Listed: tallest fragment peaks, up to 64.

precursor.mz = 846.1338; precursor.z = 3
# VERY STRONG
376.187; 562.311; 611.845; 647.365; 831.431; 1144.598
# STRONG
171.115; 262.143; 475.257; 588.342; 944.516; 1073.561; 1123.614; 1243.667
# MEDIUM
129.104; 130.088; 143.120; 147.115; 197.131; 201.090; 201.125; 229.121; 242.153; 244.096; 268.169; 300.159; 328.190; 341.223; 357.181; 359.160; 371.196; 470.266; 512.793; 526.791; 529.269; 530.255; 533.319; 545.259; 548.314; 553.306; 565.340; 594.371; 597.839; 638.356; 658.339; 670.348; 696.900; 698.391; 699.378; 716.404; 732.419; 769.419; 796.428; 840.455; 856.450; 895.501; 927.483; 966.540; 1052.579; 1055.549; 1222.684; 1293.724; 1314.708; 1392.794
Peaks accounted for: 147.115 = y(1); 262.143 = y(2); 376.187 = y(3); 475.257 = y(4); 588.342 = y(5); 716.404 = y(6); 831.431 = y(7); 944.516 = y(8); 1073.561 = y(9); 1144.598 = y(10); 1243.667 = y(11); 1314.708 = y(12); 229.121 = b(2); 328.190 = b(3); 530.255 = b(5); 856.450 = b(8); 1052.579 = b(10); 526.791 = b(10)++; 1123.614 = b(11); 562.311 = b(11)++; 1222.684 = b(12); 611.845 = b(12)++; 1293.724 = b(13); 647.365 = b(13)++; 1392.794 = b(14); 696.900 = b(14)++; 732.419 = b(15)++; 129.104 = y(1)-H2O; 130.088 = y(1)-NH3; 359.160 = y(3)-NH3; 698.391 = y(6)-H2O; 699.378 = y(6)-NH3; 927.483 = y(8)-NH3; 1055.549 = y(9)-H2O; 553.306 = b(11)-H2O++; 638.356 = b(13)-H2O++; 201.125 = a(2); 840.455 = p-NH3+++; 143.120 = VA-CO internal; 171.115 = VA internal; 197.131 = PV internal; 201.090 = AE internal; 242.153 = QL internal; 244.096 = DQ internal; 268.169 = PVA internal; 300.159 = VAE internal; 341.223 = QLV internal; 357.181 = LDQ internal; 371.196 = AVAE internal; 470.266 = LDQL internal; 565.340 = PTPVAV internal
Best match: LDVSDKPTPVAVAVAELDQLVNDK
Certainty: 99%
Molecular formula: C111H186N28O39
Error: +14.3 ppm
Cleavages seen: 18 of 23
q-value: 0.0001
From protein: ATP-dependent Clp protease ATP-binding subunit (RAK27_12115, A0AAW9JXQ5)
Organism: Carnobacterium maltaromaticum
Residues the ladder does not order: L1-D2, S4-D5, K6-T8, P9-V10

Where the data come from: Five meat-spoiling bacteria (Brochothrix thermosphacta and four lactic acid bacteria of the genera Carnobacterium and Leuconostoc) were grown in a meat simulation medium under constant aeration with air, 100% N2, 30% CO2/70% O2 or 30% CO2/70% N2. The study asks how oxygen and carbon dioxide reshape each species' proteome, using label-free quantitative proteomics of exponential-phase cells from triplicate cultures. Sample details: material: bacterial cells; medium: meat simulation medium; time: exponential growth phase. Peptides were generated by digestion with trypsin. Precursors were fragmented using HCD; instrument: Q Exactive HF-X.